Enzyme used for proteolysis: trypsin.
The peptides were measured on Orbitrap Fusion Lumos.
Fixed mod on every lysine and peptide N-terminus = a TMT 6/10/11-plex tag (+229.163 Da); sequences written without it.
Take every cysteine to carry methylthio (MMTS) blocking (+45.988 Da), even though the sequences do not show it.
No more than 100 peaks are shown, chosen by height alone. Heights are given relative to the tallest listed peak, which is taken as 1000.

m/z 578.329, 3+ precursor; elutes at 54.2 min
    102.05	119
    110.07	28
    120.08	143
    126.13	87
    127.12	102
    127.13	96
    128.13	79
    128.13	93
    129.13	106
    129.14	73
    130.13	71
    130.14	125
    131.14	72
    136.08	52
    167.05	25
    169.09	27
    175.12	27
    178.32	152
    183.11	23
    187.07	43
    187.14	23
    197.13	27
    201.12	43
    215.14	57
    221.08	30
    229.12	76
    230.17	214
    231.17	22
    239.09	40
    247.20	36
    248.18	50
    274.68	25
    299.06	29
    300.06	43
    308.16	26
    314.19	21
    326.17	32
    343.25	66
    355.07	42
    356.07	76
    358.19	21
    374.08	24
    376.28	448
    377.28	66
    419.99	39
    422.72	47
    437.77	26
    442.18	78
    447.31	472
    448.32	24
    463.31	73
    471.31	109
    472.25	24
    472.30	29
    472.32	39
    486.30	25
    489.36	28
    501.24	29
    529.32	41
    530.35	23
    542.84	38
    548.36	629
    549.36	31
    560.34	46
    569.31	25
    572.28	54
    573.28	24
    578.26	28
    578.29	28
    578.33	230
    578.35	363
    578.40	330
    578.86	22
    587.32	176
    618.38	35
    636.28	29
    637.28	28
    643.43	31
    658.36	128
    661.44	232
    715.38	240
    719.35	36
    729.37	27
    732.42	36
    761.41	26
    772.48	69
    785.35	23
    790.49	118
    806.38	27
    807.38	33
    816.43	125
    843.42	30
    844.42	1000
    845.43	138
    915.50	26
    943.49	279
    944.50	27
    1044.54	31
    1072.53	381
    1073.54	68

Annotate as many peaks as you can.
y1 +K (376.28), y2 +A (447.31), y3 +T (548.36), y3^2+ (274.68), y4 +L (661.44), y5 +Q(+0.98) (790.49), b1 +L (343.25), b2 +E (472.30), b3 +D (587.32), b4 +A (658.36), b5 +G (715.38), b6 +E (844.42), b7 +V (943.49), b8 +Q(+0.98) (1072.53), y3-H2O (530.35), y4-H2O (643.43), y5-H2O (772.48), b3-H2O (569.31), a6 (816.43), a7 (915.50), a8 (1044.54), DA internal (187.07), LT-CO internal (187.14), LT-H2O internal (197.13), EV-CO internal (201.12), LT internal (215.14), EV internal (229.12), imm E (102.05), intact tag (230.17), tag reporter (126.13), tag reporter (127.12), tag reporter (127.13), tag reporter (128.13), tag reporter (128.13), tag reporter (129.13), tag reporter (129.14), tag reporter (130.13), tag reporter (130.14), tag reporter (131.14), intact tag 13C (231.17), y1 13C (377.28), y2 13C (448.32), y3 13C (549.36), b6 13C (845.43), b7 13C (944.50), b8 13C (1073.54)

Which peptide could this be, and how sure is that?
LEDAGEVQ(+0.98)LTAK
Estimated probability: 0.99

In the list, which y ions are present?
y1, y2, y3, y4 and y5.

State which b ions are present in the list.
b1, b2, b3, b4, b5, b6, b7 and b8.

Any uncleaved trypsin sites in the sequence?
Zero missed sites.

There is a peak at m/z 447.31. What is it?
Peak m/z 447.31 -> y2: the last 2 residues (AK), charge 1+.